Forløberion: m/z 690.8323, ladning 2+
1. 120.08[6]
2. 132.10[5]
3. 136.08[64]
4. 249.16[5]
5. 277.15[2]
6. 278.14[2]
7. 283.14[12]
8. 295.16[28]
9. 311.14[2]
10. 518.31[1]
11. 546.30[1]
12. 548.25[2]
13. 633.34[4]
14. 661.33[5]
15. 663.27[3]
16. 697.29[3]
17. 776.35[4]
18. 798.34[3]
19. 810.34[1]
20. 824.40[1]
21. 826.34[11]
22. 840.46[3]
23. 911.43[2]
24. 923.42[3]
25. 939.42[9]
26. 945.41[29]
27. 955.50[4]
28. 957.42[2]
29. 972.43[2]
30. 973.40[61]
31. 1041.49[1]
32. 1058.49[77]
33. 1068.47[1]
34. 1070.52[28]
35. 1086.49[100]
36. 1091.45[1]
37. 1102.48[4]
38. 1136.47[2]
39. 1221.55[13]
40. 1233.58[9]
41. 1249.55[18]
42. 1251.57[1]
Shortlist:
  FYDDREFIYL: 99%
Calculated monoisotopic mass: 1379.6398 Da
Organism: Homo sapiens
Neutral mass: 1379.650 Da
Peak identities:
132.10	y1+
136.08	Imm-Y
277.15	y2-H2O+
283.14	a2+
295.16	y2+
311.14	b2+
546.30	internal-REFI
548.25	internal-DREF
697.29	b5+
798.34	a6+
826.34	b6+
840.46	y6+
945.41	a7+
955.50	y7+
973.40	b7+
1058.49	a8+
1070.52	y8+
1086.49	b8+
1221.55	a9+
1233.58	y9+
1249.55	b9+

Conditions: Source organism: Homo sapiens. The sample: strain: C1R.B*35:01; material: B-lymphoblastoid cells; genotype: transfected with HLA-B*35:01; treatment: uninfected; extract: HLA class I peptides immunopurified with W6/32 antibody; fraction: pool 7. These are peptides measured without any protease digest. Acquisition was done on Q Exactive.